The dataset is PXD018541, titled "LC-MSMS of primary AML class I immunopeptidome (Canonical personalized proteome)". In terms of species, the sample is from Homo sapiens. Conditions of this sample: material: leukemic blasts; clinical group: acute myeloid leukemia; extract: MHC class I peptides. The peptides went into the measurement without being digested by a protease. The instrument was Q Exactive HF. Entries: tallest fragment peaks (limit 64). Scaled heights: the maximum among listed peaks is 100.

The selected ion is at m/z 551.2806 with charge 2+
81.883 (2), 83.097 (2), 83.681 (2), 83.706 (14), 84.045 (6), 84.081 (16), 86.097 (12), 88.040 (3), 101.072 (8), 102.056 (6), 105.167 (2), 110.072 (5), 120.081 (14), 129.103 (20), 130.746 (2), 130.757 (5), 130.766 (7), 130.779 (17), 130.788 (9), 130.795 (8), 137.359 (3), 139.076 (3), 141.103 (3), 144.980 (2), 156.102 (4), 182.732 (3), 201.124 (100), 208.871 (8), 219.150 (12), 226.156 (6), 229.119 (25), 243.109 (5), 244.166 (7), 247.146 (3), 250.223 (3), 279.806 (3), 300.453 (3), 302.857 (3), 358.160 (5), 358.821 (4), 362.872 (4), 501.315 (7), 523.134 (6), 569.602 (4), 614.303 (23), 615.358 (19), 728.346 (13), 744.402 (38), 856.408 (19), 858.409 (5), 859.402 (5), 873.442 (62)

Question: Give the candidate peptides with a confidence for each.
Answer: DIEENTRPK (near certain, 99%)

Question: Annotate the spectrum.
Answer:
* 244.166 = y2
* 501.315 = y4
* 615.358 = y5
* 744.402 = y6
* 873.442 = y7
* 229.119 = b2
* 358.160 = b3
* 129.103 = y1-18
* 226.156 = y2-18
* 88.040 = a1
* 201.124 = a2
* 84.045 = immonium E-18
* 84.081 = immonium K-17
* 86.097 = immonium L/I
* 102.056 = immonium E